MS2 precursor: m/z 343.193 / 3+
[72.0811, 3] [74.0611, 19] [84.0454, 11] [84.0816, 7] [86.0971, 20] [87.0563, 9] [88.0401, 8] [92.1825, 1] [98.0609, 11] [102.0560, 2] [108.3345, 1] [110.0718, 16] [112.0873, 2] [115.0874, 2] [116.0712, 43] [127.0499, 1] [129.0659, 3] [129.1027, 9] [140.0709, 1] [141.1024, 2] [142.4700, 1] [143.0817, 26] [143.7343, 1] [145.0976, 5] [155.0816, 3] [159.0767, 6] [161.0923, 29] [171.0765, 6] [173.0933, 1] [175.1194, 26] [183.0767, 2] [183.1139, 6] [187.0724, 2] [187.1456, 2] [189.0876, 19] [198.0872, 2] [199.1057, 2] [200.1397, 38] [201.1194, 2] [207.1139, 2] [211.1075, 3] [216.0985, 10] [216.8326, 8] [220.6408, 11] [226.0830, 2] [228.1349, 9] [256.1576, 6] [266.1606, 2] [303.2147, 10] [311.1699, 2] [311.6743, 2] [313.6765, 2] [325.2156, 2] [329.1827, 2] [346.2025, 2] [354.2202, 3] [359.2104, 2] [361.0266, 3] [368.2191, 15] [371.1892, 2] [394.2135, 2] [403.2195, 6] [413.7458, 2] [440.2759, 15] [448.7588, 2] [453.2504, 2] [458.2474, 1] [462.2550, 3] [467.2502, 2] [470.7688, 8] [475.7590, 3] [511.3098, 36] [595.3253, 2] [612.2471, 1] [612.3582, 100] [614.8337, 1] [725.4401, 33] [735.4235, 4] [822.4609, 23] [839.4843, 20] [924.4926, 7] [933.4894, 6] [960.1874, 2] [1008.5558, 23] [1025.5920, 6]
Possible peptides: {"STNLTAHKR": 0.99}
Chemical formula: C42H74N16O14 | Theoretical neutral mass: 1026.5570 Da | Bond coverage: 8 of 8 | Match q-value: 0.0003 | Protein match: Zinc finger protein 721 (ZNF721, Q8TF20)
Ions assigned: {"y5": 612.3582, "int(NL-CO)": 200.1397, "y4": 511.3098, "y6": 725.4401, "a2": 161.0923, "y1": 175.1194, "y7-NH3": 822.4609, "imm. L/I": 86.0971, "y7": 839.4843, "imm. T": 74.0611, "b2": 189.0876, "imm. H": 110.0718, "y3": 440.2759, "y3++": 220.6408, "int(TN)": 216.0985, "y2": 303.2147, "imm. N": 87.0563, "int(NL)": 228.1349, "y8++": 470.7688, "imm. K-NH3": 84.0816, "y4++": 256.1576, "b2-H2O": 171.0765, "int(TA-CO)": 145.0976, "int(TA-H2O)": 155.0816, "y6-H2O++": 354.2202, "y8-NH3++": 462.2550, "int(TNL)": 329.1827, "imm. R-NH3": 112.0873, "int(TN-H2O)": 198.0872, "int(HK)": 266.1606, "int(TNL-H2O)": 311.1699, "y5-NH3": 595.3253, "int(TA)": 173.0933}

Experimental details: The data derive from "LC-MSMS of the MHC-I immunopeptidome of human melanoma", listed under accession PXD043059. Origin (species): Homo sapiens. The sample: extract: MHC class I immunoprecipitated peptides. Protease: none. Instrument = orbitrap.